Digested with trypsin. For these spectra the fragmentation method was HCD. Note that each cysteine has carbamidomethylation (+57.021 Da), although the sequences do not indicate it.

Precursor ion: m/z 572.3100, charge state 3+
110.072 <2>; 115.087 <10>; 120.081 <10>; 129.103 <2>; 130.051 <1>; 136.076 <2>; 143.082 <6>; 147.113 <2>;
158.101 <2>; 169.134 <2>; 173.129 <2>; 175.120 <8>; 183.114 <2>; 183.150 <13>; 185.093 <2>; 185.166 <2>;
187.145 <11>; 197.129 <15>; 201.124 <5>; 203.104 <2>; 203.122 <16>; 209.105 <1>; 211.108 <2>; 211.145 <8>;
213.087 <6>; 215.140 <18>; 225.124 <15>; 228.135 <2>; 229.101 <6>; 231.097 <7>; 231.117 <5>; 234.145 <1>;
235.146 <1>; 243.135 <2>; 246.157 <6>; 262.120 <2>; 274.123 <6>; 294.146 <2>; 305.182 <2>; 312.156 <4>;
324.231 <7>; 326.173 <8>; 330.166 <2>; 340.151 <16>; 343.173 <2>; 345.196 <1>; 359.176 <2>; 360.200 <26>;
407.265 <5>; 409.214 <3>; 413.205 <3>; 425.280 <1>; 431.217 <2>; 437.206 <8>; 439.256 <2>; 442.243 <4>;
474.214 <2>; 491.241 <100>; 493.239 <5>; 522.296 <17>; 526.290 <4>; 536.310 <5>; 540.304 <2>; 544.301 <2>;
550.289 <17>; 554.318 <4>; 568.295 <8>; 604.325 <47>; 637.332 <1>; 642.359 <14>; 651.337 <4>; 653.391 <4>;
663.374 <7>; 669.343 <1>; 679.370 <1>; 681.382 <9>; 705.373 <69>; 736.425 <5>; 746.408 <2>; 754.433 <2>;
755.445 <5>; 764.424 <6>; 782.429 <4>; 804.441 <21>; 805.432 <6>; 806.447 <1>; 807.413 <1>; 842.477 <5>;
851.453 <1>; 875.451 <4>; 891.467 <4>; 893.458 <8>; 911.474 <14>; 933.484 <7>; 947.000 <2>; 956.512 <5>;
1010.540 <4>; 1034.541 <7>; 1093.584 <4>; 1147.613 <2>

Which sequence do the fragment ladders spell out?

The precursor is at m/z 572.3100, its charge is 3+, and its neutral mass is 1713.908 Da.

Series: y; read from: C-terminus; start: water plus a proton (19.018):
y1 175.120: +156.102 = R
y2 246.157: +71.037 = A
y3 360.200: +114.043 = N
y4 491.241: +131.041 = M
y5 604.325: +113.084 = L/I
y6 705.373: +101.048 = T
y7 804.441: +99.068 = V
y8 933.484: +129.043 = E
y9 1034.541: +101.057 = T
y10 1147.613: +113.072 = L/I
Mass difference, last y ion to MH+: 567.30 = a gap of unknown composition

Reading the b ions from the N-terminus, with a proton (1.007) as the start:
b2 243.135: +242.128 = perhaps E + L/I, or K + N (order unknown)
b ion 568.295: +325.160 = a gap of unknown composition
b ion 681.382: +113.087 = L/I
b ion 782.429: +101.047 = T
b ion 911.474: +129.045 = E
b ion 1010.540: +99.066 = V

From these steps alone: [242.128 Da][325.160 Da]LTEVTLMNAR. I and L are not distinguished.

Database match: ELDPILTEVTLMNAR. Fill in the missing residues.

EL weighs 242.127, for the gap of 242.128.
DPI weighs 325.164, for the gap of 325.160.
Calculated mass 1713.897 Da; observed 1713.908 Da.

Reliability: confident
Interpreted peaks: 173.13 [VT-CO internal], 175.12 [y1], 183.11 [VT-H2O internal], 183.15 [PI-CO internal], 185.09 [DP-CO internal], 201.12 [VT internal], 203.10 [TE-CO internal], 211.15 [PI internal], 213.09 [DP internal], 215.14 [a2], 225.12 [b2-H2O], 231.10 [TE internal], 243.14 [b2], 246.16 [y2], 324.23 [PIL internal], 326.17 [LDP internal], 330.17 [a3], 340.15 [b3-H2O], 343.17 [y3-NH3], 359.18 [LMN internal], 360.20 [y3], 425.28 [PILT internal], 431.22 [TEVT internal], 437.21 [b4-H2O], 439.26 [LDPI internal], 474.21 [y4-NH3], 491.24 [y4], 540.30 [a5], 550.29 [b5-H2O], 554.32 [PILTE internal], 568.30 [b5], 604.33 [y5], 653.39 [a6], 663.37 [b6-H2O], 681.38 [b6], 705.37 [y6], 754.43 [a7], 764.42 [b7-H2O], 782.43 [b7], 804.44 [y7], 893.46 [b8-H2O], 911.47 [b8], 933.48 [y8], 1010.54 [b9], 1034.54 [y9], 1093.58 [b10-H2O], 1147.61 [y10]